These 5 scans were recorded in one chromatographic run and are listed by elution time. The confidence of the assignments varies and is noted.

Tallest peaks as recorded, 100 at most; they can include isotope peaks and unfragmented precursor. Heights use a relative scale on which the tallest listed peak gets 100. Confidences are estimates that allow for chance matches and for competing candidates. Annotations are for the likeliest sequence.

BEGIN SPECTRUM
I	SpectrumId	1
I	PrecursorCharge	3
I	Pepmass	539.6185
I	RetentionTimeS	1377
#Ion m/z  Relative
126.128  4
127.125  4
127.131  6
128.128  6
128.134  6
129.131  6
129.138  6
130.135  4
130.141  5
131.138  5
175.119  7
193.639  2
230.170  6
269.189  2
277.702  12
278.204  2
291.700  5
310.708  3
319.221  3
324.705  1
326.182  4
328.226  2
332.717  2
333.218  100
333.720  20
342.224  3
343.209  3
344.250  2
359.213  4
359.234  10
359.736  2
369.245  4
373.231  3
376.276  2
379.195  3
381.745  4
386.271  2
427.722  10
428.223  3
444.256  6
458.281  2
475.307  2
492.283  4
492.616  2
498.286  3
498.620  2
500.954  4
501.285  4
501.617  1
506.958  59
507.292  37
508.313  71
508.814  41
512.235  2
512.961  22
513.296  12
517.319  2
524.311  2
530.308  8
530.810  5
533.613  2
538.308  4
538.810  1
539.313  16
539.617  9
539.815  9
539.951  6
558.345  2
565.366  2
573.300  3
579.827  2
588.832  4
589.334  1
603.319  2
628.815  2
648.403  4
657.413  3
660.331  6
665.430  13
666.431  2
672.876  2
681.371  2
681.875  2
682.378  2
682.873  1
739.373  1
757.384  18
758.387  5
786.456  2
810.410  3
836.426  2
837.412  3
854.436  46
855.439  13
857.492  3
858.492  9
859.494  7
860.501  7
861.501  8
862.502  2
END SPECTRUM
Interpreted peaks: 126.13 tag reporter, 127.13 tag reporter, 127.13 tag reporter, 128.13 tag reporter, 128.13 tag reporter, 129.13 tag reporter, 129.14 tag reporter, 130.14 tag reporter, 130.14 tag reporter, 131.14 tag reporter, 175.12 y_1, 193.64 b_1^2+, 230.17 cleaved tag, 291.70 b_3^2+, 326.18 y_3-17, 333.22 b_4-18^2+, 333.72 b_4-18^2+ isotope, 342.22 b_4^2+, 343.21 y_3, 381.75 b_5-18^2+, 386.27 b_1, 444.26 y_4, 492.28 int(PVTPP), 506.96 precursor-98^3+, 507.29 precursor-98^3+ isotope, 533.61 precursor-18^3+, 539.62 precursor^3+, 539.95 precursor^3+ isotope, 565.37 b_3-17, 573.30 y_5, 588.83 b_9-98^2+, 589.33 b_9-98^2+ isotope, 628.82 b_9-18^2+, 665.43 b_4-18, 666.43 b_4-18 isotope, 672.88 b_11-98^2+, 739.37 y_7-98, 836.43 y_8-98
Best hit: (+229.16)-RPVTPPS(+79.97)Q(+0.98)TPAR
Probability: 40%
Alternative assignments: none close

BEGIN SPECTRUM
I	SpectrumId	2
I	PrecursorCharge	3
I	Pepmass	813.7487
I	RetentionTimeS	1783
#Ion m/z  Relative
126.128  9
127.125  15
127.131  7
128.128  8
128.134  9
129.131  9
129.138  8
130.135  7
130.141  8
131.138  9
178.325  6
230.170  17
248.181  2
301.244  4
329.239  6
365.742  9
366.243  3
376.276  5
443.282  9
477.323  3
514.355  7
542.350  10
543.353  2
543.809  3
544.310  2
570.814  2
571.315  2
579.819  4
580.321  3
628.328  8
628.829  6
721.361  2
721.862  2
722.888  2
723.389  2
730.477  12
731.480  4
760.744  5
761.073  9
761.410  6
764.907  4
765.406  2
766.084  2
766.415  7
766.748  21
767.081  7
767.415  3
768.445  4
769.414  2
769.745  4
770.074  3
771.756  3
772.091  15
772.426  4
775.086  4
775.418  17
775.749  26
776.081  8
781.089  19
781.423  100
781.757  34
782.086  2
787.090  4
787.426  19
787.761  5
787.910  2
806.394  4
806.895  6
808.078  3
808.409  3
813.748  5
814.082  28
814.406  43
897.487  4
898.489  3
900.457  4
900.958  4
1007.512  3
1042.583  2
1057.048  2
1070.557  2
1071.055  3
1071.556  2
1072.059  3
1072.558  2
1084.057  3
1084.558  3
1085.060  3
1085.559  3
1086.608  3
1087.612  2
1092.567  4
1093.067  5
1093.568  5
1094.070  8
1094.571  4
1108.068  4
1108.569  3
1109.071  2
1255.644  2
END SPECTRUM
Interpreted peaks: 126.13 tag reporter, 127.13 tag reporter, 127.13 tag reporter, 128.13 tag reporter, 128.13 tag reporter, 129.13 tag reporter, 129.14 tag reporter, 130.14 tag reporter, 130.14 tag reporter, 131.14 tag reporter, 230.17 cleaved tag, 301.24 a_1, 329.24 b_1, 365.74 y_4^2+, 366.24 y_4^2+ isotope, 376.28 y_1, 443.28 b_2, 477.32 y_2, 514.36 a_3, 542.35 b_3, 543.35 b_3 isotope, 543.81 y_8-98^2+, 544.31 y_8-98^2+ isotope, 570.81 b_8^2+, 571.32 b_8^2+ isotope, 628.33 b_9^2+, 628.83 b_9^2+ isotope, 721.36 b_11^2+, 721.86 b_11^2+ isotope, 722.89 y_11-98^2+, 723.39 y_11-98^2+ isotope, 730.48 y_4, 731.48 y_4 isotope, 768.45 b_5, 781.09 precursor-98^3+, 806.39 b_13-98^2+, 806.90 b_13-98^2+ isotope, 808.08 precursor-17^3+, 808.41 precursor-17^3+ isotope, 813.75 precursor^3+, 897.49 b_6, 898.49 b_6 isotope, 900.46 y_14-98^2+, 900.96 y_14-98^2+ isotope, 1086.61 y_8-98, 1087.61 y_8-98 isotope, 1255.64 b_9
Best hit: (+229.16)-VNVPEESRN(+0.98)GETS(+79.97)PRTK(+229.16)
Probability: 90%
Alternative assignments: none close
Modifications: a TMT 6/10/11-plex tag on the N-terminus, deamidation on N9, phosphorylation on S13 and a TMT 6/10/11-plex tag on K17 | Theoretical neutral mass: 2438.2208 Da | Error: +1.4 ppm | Backbone bonds with an ion: 11 of 16 | Order taken from the database: P4-E5, S7-R8, G10-E11, T12-S13, P14-R15

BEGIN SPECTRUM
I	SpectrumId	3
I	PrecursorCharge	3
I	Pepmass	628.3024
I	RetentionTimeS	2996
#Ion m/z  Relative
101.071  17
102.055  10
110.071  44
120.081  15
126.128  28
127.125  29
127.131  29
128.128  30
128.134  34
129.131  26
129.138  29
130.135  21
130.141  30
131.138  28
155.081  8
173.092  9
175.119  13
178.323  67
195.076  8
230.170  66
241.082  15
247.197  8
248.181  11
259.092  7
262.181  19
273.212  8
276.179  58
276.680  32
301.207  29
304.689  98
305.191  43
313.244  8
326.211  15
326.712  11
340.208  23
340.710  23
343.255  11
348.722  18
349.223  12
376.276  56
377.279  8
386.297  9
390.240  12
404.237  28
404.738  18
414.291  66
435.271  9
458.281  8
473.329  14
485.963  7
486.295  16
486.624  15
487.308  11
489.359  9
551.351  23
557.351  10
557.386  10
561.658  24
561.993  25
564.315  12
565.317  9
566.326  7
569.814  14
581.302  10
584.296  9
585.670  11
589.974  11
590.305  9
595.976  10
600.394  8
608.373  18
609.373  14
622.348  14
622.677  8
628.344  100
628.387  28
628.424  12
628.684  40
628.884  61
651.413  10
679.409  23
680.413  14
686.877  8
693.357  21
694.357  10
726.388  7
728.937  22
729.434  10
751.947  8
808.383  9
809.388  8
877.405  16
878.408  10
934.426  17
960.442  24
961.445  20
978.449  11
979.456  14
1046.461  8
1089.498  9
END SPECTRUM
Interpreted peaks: 101.07 immonium Q, 102.06 immonium E, 110.07 immonium H, 120.08 immonium F, 126.13 tag reporter, 127.13 tag reporter, 127.13 tag reporter, 128.13 tag reporter, 128.13 tag reporter, 129.13 tag reporter, 129.14 tag reporter, 130.14 tag reporter, 130.14 tag reporter, 131.14 tag reporter, 230.17 cleaved tag, 273.21 a_1, 276.18 b_3^2+, 276.68 b_3^2+ isotope, 301.21 b_1, 304.69 b_4^2+, 305.19 b_4^2+ isotope, 340.21 b_5^2+, 386.30 a_2, 404.24 b_6^2+, 404.74 b_6^2+ isotope, 414.29 b_2, 435.27 y_3, 551.35 b_3, 564.32 y_4, 565.32 y_4 isotope, 608.37 b_4, 609.37 b_4 isotope, 651.41 a_5, 679.41 b_5, 680.41 b_5 isotope, 693.36 y_5, 694.36 y_5 isotope, 808.38 y_6, 809.39 y_6 isotope, 877.41 y_7-98, 878.41 y_7-98 isotope, 978.45 y_8-98, 979.46 y_8-98 isotope
Best hit: (+229.16)-ALHGAQTS(+79.97)DEERFL
Probability: 90%
Alternative assignments: (+229.16)-ALHGAQT(+79.97)SDEERFL (5%)
Modifications: a TMT 6/10/11-plex tag on the N-terminus and phosphorylation on S8 | Theoretical neutral mass: 1881.8825 Da | Error: +1.5 ppm | Backbone bonds with an ion: 10 of 13 | Order taken from the database: T7-S8, R12-L14

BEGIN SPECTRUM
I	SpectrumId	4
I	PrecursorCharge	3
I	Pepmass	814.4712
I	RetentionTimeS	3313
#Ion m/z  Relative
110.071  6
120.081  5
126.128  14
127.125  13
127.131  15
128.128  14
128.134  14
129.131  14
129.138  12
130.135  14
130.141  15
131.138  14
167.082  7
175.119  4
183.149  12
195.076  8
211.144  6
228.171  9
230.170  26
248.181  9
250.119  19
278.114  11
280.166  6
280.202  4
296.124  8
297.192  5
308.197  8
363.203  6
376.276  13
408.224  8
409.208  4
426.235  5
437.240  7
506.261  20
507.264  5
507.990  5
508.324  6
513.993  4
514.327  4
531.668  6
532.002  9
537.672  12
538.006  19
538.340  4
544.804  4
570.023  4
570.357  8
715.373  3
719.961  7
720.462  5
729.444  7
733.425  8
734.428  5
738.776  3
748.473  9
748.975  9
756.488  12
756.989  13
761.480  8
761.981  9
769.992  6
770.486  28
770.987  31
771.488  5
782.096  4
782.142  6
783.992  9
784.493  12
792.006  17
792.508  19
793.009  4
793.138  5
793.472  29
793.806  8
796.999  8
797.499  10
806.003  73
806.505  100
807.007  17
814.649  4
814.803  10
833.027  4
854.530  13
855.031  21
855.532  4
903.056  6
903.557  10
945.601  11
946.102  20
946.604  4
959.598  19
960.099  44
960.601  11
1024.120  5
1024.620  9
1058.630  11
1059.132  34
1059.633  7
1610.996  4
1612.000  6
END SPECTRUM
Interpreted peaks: 126.13 tag reporter, 127.13 tag reporter, 127.13 tag reporter, 128.13 tag reporter, 128.13 tag reporter, 129.13 tag reporter, 129.14 tag reporter, 130.14 tag reporter, 130.14 tag reporter, 131.14 tag reporter, 211.14 y_2-18, 230.17 cleaved tag, 308.20 int(PIP), 426.24 y_4-98, 719.96 b_9^2+, 720.46 b_9^2+ isotope, 733.43 y_7-98, 734.43 y_7-98 isotope, 761.48 b_10-18^2+, 761.98 b_10-18^2+ isotope, 770.49 b_10^2+, 770.99 b_10^2+ isotope, 771.49 b_10^2+ 2nd isotope, 797.00 b_11-18^2+, 797.50 b_11-18^2+ isotope, 806.00 b_11^2+, 806.51 b_11^2+ isotope, 807.01 b_11^2+ 2nd isotope, 854.53 b_12^2+, 855.03 b_12^2+ isotope, 855.53 b_12^2+ 2nd isotope, 903.06 b_13^2+, 903.56 b_13^2+ isotope, 959.60 b_14^2+, 960.10 b_14^2+ isotope, 960.60 b_14^2+ 2nd isotope, 1611.00 b_11, 1612.00 b_11 isotope
Best hit: (+229.16)-SK(+229.16)RPIPISTTAPPIQS(+79.97)PL
Probability: 90%
Alternative assignments: none close
Modifications: a TMT 6/10/11-plex tag on the N-terminus, a TMT 6/10/11-plex tag on K2 and phosphorylation on S16 | Theoretical neutral mass: 2440.3860 Da | Error: +2.3 ppm | Backbone bonds with an ion: 6 of 17 | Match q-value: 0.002 | Order taken from the database: S1-T9, Q15-L18

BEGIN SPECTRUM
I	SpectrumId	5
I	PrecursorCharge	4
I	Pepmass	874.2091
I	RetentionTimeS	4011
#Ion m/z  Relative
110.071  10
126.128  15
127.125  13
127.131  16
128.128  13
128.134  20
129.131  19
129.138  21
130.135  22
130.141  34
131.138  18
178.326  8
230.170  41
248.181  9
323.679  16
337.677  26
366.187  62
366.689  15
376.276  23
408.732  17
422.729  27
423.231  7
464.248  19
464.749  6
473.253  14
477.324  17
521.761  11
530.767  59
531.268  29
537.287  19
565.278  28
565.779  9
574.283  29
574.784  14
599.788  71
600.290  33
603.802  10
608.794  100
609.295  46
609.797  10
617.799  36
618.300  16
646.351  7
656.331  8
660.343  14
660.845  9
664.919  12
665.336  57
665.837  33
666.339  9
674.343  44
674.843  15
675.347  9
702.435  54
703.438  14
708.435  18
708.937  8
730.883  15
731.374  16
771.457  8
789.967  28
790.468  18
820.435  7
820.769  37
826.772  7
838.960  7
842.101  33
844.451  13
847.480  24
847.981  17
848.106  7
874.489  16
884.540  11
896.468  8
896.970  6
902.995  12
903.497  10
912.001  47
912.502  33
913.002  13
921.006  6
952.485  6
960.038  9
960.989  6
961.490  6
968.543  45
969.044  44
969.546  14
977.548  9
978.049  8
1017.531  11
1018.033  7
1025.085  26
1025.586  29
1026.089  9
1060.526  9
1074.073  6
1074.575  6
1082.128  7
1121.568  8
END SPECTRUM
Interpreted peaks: 110.07 immonium H, 126.13 tag reporter, 127.13 tag reporter, 127.13 tag reporter, 128.13 tag reporter, 128.13 tag reporter, 129.13 tag reporter, 129.14 tag reporter, 130.14 tag reporter, 130.14 tag reporter, 131.14 tag reporter, 230.17 cleaved tag, 337.68 b_4^2+, 366.19 b_5^2+, 366.69 b_5^2+ isotope, 376.28 y_1, 422.73 b_6^2+, 423.23 b_6^2+ isotope, 464.25 b_7-18^2+, 464.75 b_7-18^2+ isotope, 473.25 b_7^2+, 477.32 y_2, 521.76 b_8-18^2+, 530.77 b_8^2+, 531.27 b_8^2+ isotope, 537.29 b_3, 565.28 b_9-18^2+, 565.78 b_9-18^2+ isotope, 574.28 b_9^2+, 574.78 b_9^2+ isotope, 608.79 b_10-18^2+, 609.30 b_10-18^2+ isotope, 609.80 b_10-18^2+ 2nd isotope, 617.80 b_10^2+, 618.30 b_10^2+ isotope, 646.35 a_4, 656.33 b_4-18, 664.92 y_8-98^2+, 665.34 b_11-18^2+, 665.84 b_11-18^2+ isotope, 666.34 b_11-18^2+ 2nd isotope, 674.34 b_4, 675.35 b_4 isotope, 702.44 y_4, 703.44 y_4 isotope, 708.44 y_9-98^2+, 708.94 y_9-98^2+ isotope, 730.88 b_12^2+, 731.37 b_5, 771.46 y_5-98, 789.97 y_10-98^2+, 790.47 y_10-98^2+ isotope, 838.96 y_10^2+, 844.45 b_6, 847.48 y_11-98^2+, 847.98 y_11-98^2+ isotope, 884.54 y_6-98, 896.47 y_11^2+, 896.97 y_11^2+ isotope, 912.00 y_12-98^2+, 912.50 y_12-98^2+ isotope, 913.00 y_12-98^2+ 2nd isotope, 960.99 y_12^2+, 961.49 y_12^2+ isotope, 968.54 y_13-98^2+, 969.04 y_13-98^2+ isotope, 969.55 y_13-98^2+ 2nd isotope, 1017.53 y_13^2+, 1018.03 y_13^2+ isotope, 1025.09 y_14-98^2+, 1025.59 y_14-98^2+ isotope, 1026.09 y_14-98^2+ 2nd isotope, 1060.53 b_8, 1074.07 y_14^2+, 1074.58 y_14^2+ isotope
Best hit: (+229.16)-GYSHGLTDSSLLLEDYSSK(+229.16)LS(+79.97)PQTK(+229.16)
Probability: 98%
Alternative assignments: none close
Modifications: a TMT 6/10/11-plex tag on the N-terminus, a TMT 6/10/11-plex tag on K19, phosphorylation on S21 and a TMT 6/10/11-plex tag on K25 | Theoretical neutral mass: 3492.7998 Da | Error: +2.1 ppm | Backbone bonds with an ion: 16 of 24 | Order taken from the database: G1-S3, Y16-S21, P22-Q23

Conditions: Species sampled: Mus musculus. The sample: strain: C57BL/6J; material: quadriceps muscle; extract: TiO2 phosphopeptide enrichment (acetyl-lysine flow-through); sex: male; mixed groups: young, aged, aged + Corylin, pooled reference. The protease here was trypsin. Mass spectrometer used: Orbitrap Fusion Lumos.